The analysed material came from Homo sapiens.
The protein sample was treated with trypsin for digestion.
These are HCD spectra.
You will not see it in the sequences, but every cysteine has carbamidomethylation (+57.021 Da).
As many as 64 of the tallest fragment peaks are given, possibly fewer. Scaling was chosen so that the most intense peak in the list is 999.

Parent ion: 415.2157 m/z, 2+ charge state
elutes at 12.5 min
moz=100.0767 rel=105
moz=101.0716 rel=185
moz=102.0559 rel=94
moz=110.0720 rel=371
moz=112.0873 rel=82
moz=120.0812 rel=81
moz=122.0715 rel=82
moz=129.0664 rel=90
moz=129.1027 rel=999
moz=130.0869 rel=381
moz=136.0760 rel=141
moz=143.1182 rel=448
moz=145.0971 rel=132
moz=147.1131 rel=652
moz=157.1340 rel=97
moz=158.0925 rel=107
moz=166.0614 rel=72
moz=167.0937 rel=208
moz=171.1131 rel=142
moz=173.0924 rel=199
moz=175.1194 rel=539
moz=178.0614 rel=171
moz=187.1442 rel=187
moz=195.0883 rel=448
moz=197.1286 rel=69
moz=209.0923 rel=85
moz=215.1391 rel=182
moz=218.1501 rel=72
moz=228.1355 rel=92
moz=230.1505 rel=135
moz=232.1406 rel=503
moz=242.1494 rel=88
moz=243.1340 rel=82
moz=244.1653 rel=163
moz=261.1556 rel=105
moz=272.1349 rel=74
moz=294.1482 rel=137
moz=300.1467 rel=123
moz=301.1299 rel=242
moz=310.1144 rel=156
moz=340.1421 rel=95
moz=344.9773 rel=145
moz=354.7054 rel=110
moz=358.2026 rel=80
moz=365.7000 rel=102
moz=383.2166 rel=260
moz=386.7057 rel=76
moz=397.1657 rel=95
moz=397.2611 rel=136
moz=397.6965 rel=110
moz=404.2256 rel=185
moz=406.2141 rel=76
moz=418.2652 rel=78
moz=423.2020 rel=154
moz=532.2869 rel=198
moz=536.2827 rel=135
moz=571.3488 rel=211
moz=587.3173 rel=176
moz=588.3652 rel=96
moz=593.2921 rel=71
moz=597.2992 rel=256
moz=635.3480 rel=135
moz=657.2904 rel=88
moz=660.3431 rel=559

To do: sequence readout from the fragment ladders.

In neutral form, the 2+ precursor at m/z 415.2157 has a mass of 828.417 Da.

y ions: C-terminus first, starting mass water plus a proton (19.018):
y1 147.1131: +128.0953 = K
y2 294.1482: +147.0351 = M(+15.99)
y? 635.3480: +341.1998 = an open gap
Remaining mass between the last y ion and MH+: 194.08 = a gap, perhaps G + H

Series: b; read from: N-terminus; start: a proton (1.007):
b2 195.0883: +194.0810 = a gap, perhaps G + H
b3 310.1144: +115.0261 = D
b4 423.2020: +113.0876 = L/I
b5 536.2827: +113.0807 = L/I
From the last b ion to the whole peptide (MH+ - H2O): 275.13 = a gap, perhaps F + Q, or K + M(+15.99)

That gives {194.0810}DLLM(ox)K; these steps do not settle the rest. Leu and Ile weigh the same, so both are written L.

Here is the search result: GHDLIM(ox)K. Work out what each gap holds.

The gap of 194.0810 is GH, calculated 194.080.
The whole peptide comes to 828.416 Da, against 828.417 measured.

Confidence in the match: high
Annotation: [(110.0720, "imm H"), (129.1027, "y1-H2O"), (130.0869, "y1-NH3"), (147.1131, "y1"), (167.0937, "a2"), (195.0883, "b2"), (230.1505, "y2-CH4SO"), (294.1482, "y2"), (310.1144, "b3"), (354.7054, "y6-CH4SO++"), (383.2166, "parent-CH4SO++"), (386.7057, "y6++"), (406.2141, "parent-H2O++"), (423.2020, "b4"), (536.2827, "b5"), (571.3488, "y5-CH4SO"), (635.3480, "y5")]